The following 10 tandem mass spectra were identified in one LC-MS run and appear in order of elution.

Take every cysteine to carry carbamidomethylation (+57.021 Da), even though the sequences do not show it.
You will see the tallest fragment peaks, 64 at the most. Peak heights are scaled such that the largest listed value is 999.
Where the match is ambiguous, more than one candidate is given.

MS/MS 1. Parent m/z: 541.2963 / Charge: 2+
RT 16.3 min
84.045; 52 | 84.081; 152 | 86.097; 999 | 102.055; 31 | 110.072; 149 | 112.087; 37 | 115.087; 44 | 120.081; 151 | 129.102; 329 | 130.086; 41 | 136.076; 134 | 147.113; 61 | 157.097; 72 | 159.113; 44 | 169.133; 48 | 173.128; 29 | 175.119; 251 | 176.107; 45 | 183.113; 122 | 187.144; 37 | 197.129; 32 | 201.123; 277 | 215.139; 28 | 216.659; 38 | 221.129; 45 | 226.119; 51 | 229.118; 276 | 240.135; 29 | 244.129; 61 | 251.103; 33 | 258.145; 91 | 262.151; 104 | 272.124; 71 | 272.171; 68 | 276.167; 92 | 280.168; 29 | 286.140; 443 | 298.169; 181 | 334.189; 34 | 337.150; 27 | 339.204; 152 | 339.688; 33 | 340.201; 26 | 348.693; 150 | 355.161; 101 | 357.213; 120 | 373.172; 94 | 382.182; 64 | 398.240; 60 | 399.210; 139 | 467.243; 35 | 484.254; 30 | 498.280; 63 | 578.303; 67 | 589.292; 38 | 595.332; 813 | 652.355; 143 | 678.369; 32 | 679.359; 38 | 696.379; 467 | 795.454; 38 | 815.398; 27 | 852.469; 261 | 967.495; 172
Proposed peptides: {"IDGVTPVHSR via the M+1 peak": "very strong, 99%"}
Fragment assignments: 175.119 y1 | 262.151 y2 | 399.210 y3 | 498.280 y4 | 595.332 y5 | 298.169 y5^2 | 696.379 y6 | 348.693 y6^2 | 795.454 y7 | 852.469 y8 | 967.495 y9 | 484.254 y9^2 | 229.118 b2 | 286.140 b3 | 382.182 y3-17 | 578.303 y5-17 | 678.369 y6-18 | 679.359 y6-17 | 339.688 y6-18^2 | 201.123 a2 | 258.145 a3 | 129.102 GV-28 internal | 157.097 GV internal | 169.133 PV-28 internal | 197.129 PV internal | 272.124 DGV internal | 334.189 PVH internal | 373.172 DGVT internal | 86.097 L/I immonium | 110.072 H immonium | 112.087 R-17 immonium

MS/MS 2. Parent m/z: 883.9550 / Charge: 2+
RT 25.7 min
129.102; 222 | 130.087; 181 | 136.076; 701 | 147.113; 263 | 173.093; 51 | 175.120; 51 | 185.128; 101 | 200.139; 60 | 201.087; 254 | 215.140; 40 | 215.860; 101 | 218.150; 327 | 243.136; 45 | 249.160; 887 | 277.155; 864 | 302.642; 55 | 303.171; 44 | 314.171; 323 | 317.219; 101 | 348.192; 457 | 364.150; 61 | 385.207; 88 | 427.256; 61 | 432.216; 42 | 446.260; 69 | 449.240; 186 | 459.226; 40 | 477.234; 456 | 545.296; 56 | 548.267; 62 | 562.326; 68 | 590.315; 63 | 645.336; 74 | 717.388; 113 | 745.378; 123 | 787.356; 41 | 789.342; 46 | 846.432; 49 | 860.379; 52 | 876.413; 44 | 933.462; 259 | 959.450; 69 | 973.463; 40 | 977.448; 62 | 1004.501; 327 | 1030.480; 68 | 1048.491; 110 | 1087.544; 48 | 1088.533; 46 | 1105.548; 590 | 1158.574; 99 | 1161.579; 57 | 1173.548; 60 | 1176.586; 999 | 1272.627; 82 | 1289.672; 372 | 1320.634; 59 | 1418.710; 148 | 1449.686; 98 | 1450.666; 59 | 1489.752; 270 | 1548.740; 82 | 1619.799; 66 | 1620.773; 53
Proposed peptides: {"YLAEIATASERDEVAK via the M+1 peak": "very strong, 99%"}
Fragment assignments: 147.113 y1 | 218.150 y2 | 317.219 y3 | 446.260 y4 | 717.388 y6 | 846.432 y7 | 933.462 y8 | 1004.501 y9 | 1105.548 y10 | 1176.586 y11 | 1289.672 y12 | 645.336 y12^2 | 1418.710 y13 | 1489.752 y14 | 745.378 y14^2 | 277.155 b2 | 348.192 b3 | 477.234 b4 | 590.315 b5 | 1320.634 b12 | 1449.686 b13 | 1619.799 b15 | 129.102 y1-18 | 130.087 y1-17 | 200.139 y2-18 | 1087.544 y10-18 | 1158.574 y11-18 | 459.226 b4-18 | 249.160 a2 | 449.240 a4 | 562.326 a5 | 173.093 AT internal | 185.128 LA internal | 201.087 AE internal | 215.140 EI-28 internal | 243.136 EI internal | 314.171 LAE internal | 385.207 AEIA internal | 427.256 LAEI internal | 136.076 Y immonium

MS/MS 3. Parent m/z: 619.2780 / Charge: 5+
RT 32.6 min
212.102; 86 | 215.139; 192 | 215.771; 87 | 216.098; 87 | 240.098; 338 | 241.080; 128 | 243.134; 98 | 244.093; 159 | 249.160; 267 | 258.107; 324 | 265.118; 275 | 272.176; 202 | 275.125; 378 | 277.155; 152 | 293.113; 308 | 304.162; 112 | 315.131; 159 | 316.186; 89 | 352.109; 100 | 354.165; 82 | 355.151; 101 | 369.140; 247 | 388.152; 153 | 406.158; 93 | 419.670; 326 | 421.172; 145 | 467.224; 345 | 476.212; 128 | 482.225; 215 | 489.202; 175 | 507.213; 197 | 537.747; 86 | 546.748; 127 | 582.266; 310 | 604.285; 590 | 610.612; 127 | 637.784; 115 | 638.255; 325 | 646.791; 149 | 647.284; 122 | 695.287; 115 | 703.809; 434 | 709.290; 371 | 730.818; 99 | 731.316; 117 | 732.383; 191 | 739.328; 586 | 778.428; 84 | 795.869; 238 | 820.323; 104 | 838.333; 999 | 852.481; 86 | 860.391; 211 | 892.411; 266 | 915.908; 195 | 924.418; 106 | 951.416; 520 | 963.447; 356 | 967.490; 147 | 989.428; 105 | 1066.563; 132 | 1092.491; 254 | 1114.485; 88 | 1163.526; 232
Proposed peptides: {"HHMTMAEIYEQELANEAEACKHYER via the M+2 peak": "very strong, 99%"}
Fragment assignments: 304.162 y2 | 467.224 y3 | 604.285 y4 | 732.383 y5 | 892.411 y6 | 963.447 y7 | 482.225 y7^2 | 1092.491 y8 | 546.748 y8^2 | 1163.526 y9 | 582.266 y9^2 | 646.791 y10^2 | 703.809 y11^2 | 739.328 y12^2 | 795.869 y13^2 | 860.391 y14^2 | 924.418 y15^2 | 275.125 b2 | 507.213 b4 | 638.255 b5 | 709.290 b6 | 355.151 b6^2 | 838.333 b7 | 419.670 b7^2 | 951.416 b8 | 476.212 b8^2 | 1114.485 b9 | 537.747 y8-18^2 | 637.784 y10-18^2 | 730.818 y12-17^2 | 915.908 y15-17^2 | 388.152 b3-18 | 489.202 b4-18 | 820.323 b7-18 | 215.139 EI-28 internal | 216.098 NE-28 internal | 240.098 EQ-18 internal | 243.134 EI internal | 244.093 NE internal | 249.160 IY-28 internal | 258.107 EQ internal | 265.118 YE-28 internal | 277.155 IY internal | 293.113 YE internal | 315.131 ANE internal | 421.172 YEQ internal | 731.316 y12-17^2 isotope

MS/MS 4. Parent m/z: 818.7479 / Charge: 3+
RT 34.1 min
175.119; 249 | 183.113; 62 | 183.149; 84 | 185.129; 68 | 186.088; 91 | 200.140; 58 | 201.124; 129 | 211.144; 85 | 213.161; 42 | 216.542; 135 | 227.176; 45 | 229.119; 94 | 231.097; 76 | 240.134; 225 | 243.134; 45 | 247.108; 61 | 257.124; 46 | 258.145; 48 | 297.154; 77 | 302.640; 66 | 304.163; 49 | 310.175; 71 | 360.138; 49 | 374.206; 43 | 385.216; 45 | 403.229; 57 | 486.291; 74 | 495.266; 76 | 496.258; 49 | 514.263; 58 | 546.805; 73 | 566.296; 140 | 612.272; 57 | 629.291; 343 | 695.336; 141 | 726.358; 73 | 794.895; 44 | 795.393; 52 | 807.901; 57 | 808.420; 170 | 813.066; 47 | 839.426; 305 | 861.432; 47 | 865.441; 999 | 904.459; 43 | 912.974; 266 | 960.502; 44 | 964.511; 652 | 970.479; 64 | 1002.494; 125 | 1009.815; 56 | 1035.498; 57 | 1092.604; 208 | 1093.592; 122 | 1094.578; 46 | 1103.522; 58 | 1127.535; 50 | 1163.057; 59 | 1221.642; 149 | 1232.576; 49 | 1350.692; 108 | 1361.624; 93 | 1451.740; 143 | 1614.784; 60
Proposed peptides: {"KANAEDPLYTEEKVGLEYVER via the M+1 peak": "very strong, 99%"}
Fragment assignments: 175.119 y1 | 304.163 y2 | 403.229 y3 | 566.296 y4 | 695.336 y5 | 808.420 y6 | 865.441 y7 | 964.511 y8 | 1092.604 y9 | 546.805 y9^2 | 1221.642 y10 | 1350.692 y11 | 1451.740 y12 | 1614.784 y13 | 807.901 y13^2 | 912.974 y15^2 | 970.479 y16^2 | 1127.535 y19^2 | 1163.057 y20^2 | 200.140 b2 | 385.216 b4 | 514.263 b5 | 629.291 b6 | 839.426 b8 | 1002.494 b9 | 1103.522 b10 | 1232.576 b11 | 1361.624 b12 | 794.895 b14^2 | 904.459 y15-17^2 | 183.113 b2-17 | 297.154 b3-17 | 496.258 b5-18 | 612.272 b6-17 | 183.149 PL-28 internal | 186.088 AN internal | 201.124 VE-28 internal | 211.144 PL internal | 229.119 VE internal | 231.097 TE internal | 240.134 EK-18 internal | 243.134 LE internal | 257.124 ANA internal | 258.145 EK internal | 360.138 TEE internal | 374.206 PLY internal | 795.393 b14^2 isotope

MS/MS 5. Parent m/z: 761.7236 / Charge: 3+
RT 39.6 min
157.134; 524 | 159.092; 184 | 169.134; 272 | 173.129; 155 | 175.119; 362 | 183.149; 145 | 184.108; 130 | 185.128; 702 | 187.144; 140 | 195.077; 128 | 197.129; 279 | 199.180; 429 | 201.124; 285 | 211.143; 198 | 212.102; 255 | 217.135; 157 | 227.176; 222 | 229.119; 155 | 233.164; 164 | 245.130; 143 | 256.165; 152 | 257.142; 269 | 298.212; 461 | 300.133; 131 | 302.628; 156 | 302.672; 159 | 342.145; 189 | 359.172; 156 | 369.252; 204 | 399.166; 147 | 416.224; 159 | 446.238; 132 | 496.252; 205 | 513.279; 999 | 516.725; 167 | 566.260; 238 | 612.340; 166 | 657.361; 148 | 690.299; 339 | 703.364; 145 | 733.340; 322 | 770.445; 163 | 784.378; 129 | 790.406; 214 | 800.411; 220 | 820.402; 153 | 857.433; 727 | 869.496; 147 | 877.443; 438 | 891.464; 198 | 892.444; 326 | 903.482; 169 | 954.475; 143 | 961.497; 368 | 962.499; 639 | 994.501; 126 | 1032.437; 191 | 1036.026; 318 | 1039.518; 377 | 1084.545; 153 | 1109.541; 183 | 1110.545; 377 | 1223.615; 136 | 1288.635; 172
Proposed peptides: {"NPFGLPRPDGFGGIGGMVPPGSR via the M+1 peak": "very strong, 99%"}
Fragment assignments: 175.119 y1 | 416.224 y4 | 513.279 y5 | 257.142 y5^2 | 612.340 y6 | 800.411 y8 | 857.433 y9 | 1084.545 y12 | 1288.635 y14 | 877.443 y18^2 | 962.499 y20^2 | 1036.026 y21^2 | 212.102 b2 | 359.172 b3 | 994.501 b9 | 496.252 y5-17 | 820.402 y17-17^2 | 195.077 b2-17 | 342.145 b3-17 | 399.166 b4-17 | 184.108 a2

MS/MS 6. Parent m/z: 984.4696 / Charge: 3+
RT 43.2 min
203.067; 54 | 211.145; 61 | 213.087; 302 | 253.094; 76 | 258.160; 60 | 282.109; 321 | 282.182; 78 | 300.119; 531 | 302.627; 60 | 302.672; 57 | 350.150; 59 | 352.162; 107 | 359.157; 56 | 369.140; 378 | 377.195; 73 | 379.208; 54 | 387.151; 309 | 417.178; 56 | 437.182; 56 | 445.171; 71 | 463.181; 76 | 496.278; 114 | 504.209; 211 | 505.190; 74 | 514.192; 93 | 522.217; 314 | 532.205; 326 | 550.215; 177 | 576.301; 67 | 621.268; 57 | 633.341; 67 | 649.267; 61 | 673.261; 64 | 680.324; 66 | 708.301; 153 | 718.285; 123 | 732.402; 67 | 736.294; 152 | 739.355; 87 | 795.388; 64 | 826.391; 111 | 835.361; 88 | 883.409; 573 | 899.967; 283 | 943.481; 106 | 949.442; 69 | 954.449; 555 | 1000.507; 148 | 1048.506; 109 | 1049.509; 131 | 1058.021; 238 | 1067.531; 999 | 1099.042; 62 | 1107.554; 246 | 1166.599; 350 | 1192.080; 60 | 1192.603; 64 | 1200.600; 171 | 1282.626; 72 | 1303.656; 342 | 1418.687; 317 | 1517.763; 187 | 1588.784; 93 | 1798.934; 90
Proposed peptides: {"SPDSYWVDNSPLAVDHVLAGSYAQAMR via the M+2 peak": "very strong, 99%"}
Fragment assignments: 377.195 y3 | 739.355 y6 | 826.391 y7 | 883.409 y8 | 954.449 y9 | 1067.531 y10 | 1166.599 y11 | 1303.656 y12 | 1418.687 y13 | 1517.763 y14 | 1588.784 y15 | 1798.934 y17 | 899.967 y17^2 | 943.481 y18^2 | 1000.507 y19^2 | 1058.021 y20^2 | 1107.554 y21^2 | 1200.600 y22^2 | 300.119 b3 | 387.151 b4 | 550.215 b5 | 736.294 b6 | 835.361 b7 | 1049.509 y10-18 | 1099.042 y21-17^2 | 1192.080 y22-17^2 | 282.109 b3-18 | 369.140 b4-18 | 532.205 b5-18 | 718.285 b6-18 | 359.157 a4 | 522.217 a5 | 708.301 a6 | 203.067 DS internal | 211.145 PL internal | 213.087 PD internal | 253.094 DH internal | 282.182 PLA internal | 350.150 YW internal | 352.162 VDH internal | 437.182 SYW internal | 463.181 PDSY internal | 496.278 PLAVD internal

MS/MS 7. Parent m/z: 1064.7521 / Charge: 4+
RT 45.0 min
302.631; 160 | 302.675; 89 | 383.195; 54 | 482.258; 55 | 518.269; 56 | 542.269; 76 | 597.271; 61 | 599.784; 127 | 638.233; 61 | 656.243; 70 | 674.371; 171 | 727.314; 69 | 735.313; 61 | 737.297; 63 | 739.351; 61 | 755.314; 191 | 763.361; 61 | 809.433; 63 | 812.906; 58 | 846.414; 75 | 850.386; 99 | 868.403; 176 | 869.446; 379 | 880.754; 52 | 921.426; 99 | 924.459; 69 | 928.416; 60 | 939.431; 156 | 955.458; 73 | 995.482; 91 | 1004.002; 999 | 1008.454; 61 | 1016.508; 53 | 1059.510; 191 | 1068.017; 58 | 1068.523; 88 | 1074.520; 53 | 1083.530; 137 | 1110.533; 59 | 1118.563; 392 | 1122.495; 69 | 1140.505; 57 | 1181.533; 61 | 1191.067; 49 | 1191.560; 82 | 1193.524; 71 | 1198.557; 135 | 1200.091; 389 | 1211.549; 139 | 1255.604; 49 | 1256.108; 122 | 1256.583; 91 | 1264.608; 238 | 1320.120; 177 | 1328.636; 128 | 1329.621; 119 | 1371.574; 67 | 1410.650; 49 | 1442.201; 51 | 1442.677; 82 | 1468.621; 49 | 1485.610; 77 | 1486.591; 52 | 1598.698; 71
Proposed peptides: {"EAGCTHVLASNACGGLQEYTQPGDLVVLDDFFDRTQNR via the M+2 peak": "very strong, 99%"}
Fragment assignments: 518.269 y4 | 674.371 y5 | 1083.530 y8 | 542.269 y8^2 | 1198.557 y9 | 599.784 y9^2 | 763.361 y12^2 | 812.906 y13^2 | 869.446 y14^2 | 955.458 y16^2 | 1004.002 y17^2 | 1068.017 y18^2 | 1118.563 y19^2 | 1200.091 y20^2 | 1264.608 y21^2 | 1328.636 y22^2 | 1442.201 y25^2 | 656.243 b6 | 755.314 b7 | 868.403 b8 | 939.431 b9 | 1140.505 b11 | 1211.549 b12 | 1371.574 b13 | 1485.610 b15 | 1598.698 b16 | 928.416 b18^2 | 1181.533 y9-17 | 995.482 y17-17^2 | 1059.510 y18-17^2 | 1191.067 y20-18^2 | 1191.560 y20-17^2 | 1255.604 y21-18^2 | 1256.108 y21-17^2 | 1320.120 y22-17^2 | 638.233 b6-18 | 737.297 b7-18 | 850.386 b8-18 | 921.426 b9-18 | 1008.454 b10-18 | 1122.495 b11-18 | 1193.524 b12-18 | 597.271 b12-18^2 | 727.314 a7 | 383.195 PGDL internal | 482.258 PGDLV internal | 1068.523 y18^2 isotope

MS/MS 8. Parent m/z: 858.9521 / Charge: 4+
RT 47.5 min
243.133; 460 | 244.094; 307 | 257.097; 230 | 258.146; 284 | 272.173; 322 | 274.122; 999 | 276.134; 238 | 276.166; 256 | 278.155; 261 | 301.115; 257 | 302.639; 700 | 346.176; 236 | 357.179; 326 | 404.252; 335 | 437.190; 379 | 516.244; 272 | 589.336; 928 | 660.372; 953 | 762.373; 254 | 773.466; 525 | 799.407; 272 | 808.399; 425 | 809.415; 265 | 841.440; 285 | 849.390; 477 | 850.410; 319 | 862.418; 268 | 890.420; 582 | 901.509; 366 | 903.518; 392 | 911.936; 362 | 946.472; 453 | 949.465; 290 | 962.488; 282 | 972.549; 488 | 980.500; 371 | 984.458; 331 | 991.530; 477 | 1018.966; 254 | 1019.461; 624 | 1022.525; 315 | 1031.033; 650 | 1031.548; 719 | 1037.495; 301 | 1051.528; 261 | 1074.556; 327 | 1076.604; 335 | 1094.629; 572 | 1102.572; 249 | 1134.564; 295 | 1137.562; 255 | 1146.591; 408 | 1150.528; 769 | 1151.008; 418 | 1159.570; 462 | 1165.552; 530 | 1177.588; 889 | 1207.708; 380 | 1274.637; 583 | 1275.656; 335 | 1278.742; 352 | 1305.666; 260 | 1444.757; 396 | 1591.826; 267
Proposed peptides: {"ELAPIRLETALASCQADLYSSGIAQLAGQTVGK via the M+1 peak": "strong, 90%"}
Fragment assignments: 404.252 y4 | 589.336 y6 | 660.372 y7 | 773.466 y8 | 901.509 y9 | 972.549 y10 | 243.133 b2 | 1094.629 b10 | 1207.708 b11 | 1278.742 b12 | 258.146 y5-17^2 | 1076.604 b10-18 | 911.936 b17-17^2 | 1165.552 b22-17^2

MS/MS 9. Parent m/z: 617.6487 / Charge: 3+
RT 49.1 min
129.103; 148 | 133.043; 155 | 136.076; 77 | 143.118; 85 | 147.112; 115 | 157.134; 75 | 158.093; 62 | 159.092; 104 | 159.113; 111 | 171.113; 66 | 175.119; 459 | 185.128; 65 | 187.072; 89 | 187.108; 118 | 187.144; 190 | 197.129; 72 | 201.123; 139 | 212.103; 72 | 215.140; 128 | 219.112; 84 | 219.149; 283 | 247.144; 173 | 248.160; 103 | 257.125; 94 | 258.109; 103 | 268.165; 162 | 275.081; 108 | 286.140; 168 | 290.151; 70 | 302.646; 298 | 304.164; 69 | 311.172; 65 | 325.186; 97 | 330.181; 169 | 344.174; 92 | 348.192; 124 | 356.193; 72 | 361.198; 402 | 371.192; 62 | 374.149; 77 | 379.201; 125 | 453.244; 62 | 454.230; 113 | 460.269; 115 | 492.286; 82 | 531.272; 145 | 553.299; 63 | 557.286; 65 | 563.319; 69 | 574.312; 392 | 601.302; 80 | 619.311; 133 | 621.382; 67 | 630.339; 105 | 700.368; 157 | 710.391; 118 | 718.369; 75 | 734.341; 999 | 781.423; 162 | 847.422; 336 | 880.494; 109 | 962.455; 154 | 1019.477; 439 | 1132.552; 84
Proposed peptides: {"VFTIEGALGDICNVWR via the M+1 peak": "very strong, 99%"}
Fragment assignments: 175.119 y1 | 361.198 y2 | 460.269 y3 | 574.312 y4 | 734.341 y5 | 847.422 y6 | 962.455 y7 | 1019.477 y8 | 1132.552 y9 | 247.144 b2 | 348.192 b3 | 718.369 b7 | 158.093 y1-17 | 344.174 y2-17 | 557.286 y4-17 | 330.181 b3-18 | 700.368 b7-18 | 219.149 a2 | 143.118 LG-28 internal | 157.134 AL-28 internal | 171.113 LG internal | 185.128 AL internal | 187.072 EG internal | 187.144 TI-28 internal | 197.129 TI-18 internal | 215.140 TI internal | 258.109 EGA internal | 275.081 CN internal | 286.140 LGD internal | 371.192 IEGA internal | 374.149 CNV internal | 133.043 C(cam) immonium | 159.092 W immonium

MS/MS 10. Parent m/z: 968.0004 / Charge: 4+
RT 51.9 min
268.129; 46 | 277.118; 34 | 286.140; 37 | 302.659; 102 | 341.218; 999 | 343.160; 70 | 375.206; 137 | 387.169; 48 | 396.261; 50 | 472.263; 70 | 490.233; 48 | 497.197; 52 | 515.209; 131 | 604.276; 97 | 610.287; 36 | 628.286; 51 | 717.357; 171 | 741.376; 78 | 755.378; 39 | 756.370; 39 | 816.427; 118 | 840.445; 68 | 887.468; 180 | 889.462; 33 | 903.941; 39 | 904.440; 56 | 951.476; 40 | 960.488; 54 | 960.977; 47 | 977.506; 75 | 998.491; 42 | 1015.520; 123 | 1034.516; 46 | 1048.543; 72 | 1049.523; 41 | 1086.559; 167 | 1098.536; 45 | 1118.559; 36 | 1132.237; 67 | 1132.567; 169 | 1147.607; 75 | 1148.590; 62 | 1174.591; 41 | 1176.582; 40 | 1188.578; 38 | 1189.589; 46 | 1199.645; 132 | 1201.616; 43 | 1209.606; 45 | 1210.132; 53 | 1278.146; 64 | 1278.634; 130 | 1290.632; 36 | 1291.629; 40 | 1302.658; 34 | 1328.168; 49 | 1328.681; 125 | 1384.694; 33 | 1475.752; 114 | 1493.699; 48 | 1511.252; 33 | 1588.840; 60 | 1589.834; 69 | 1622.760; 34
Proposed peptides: {"LVQMPSTGGDILVHAVCGEQGKLFELAQAVLNDMPK via the M+3 peak": "strong, 85%", "LVQMPSTGGDILVHAVCGEQ(deam)GKLFELAQAVLNDMPK via the M+2 peak": "very weak, 5%"}
The extra dalton could be deamidation or an isotope peak.
Fragment assignments, taking the likeliest candidate: 375.206 y3 | 490.233 y4 | 604.276 y5 | 717.357 y6 | 816.427 y7 | 887.468 y8 | 1015.520 y9 | 1086.559 y10 | 1199.645 y11 | 1328.681 y12 | 1475.752 y13 | 1588.840 y14 | 1209.606 y22^2 | 1278.146 y23^2 | 1132.237 y32^3 | 341.218 b3 | 472.263 b4 | 998.491 y9-17 | 268.129 PST-18 internal | 277.118 FE internal | 286.140 PST internal | 343.160 LND internal | 515.209 PSTGGD internal | 1132.567 y32^3 isotope | 1589.834 y14 isotope

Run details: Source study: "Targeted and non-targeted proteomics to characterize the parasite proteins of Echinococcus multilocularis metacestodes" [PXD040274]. The sample was prepared from Echinococcus multilocularis. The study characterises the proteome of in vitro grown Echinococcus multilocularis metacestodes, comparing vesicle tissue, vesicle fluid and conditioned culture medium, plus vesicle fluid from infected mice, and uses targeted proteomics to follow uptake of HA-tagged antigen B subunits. Conditions of this sample: material: metacestode vesicle tissue; method: nanoLC C18, Q Exactive, data-dependent label-free. The peptides come from proteins digested with trypsin. Precursor fragmentation: HCD.